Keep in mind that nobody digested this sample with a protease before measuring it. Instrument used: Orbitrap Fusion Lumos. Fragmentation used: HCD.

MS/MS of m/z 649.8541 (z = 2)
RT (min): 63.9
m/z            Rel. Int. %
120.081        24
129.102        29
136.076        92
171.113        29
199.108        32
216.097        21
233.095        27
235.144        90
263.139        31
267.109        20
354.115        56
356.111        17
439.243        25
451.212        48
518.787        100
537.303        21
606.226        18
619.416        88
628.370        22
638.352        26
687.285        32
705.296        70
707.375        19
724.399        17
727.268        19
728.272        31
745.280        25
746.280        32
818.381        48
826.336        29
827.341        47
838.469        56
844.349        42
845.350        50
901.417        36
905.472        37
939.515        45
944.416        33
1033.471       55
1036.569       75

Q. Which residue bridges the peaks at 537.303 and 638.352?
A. Gap of 101.049 observed, consistent with residue mass 101.048 for threonine (T).

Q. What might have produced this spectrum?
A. VYPTSLTKNYL - confident, 99%

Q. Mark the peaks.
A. 537.303 (y4), 638.352 (y5), 838.469 (y7), 939.515 (y8), 1036.569 (y9), 518.787 (y9++), 263.139 (b2), 235.144 (a2), 628.370 (internal PTSLTK), 136.076 (immonium Y)
Likely interfering peptide: HHDESVLTNVF (2+), giving 606.226 (b5), 705.296 (b6), 818.381 (b7), 1033.471 (b9)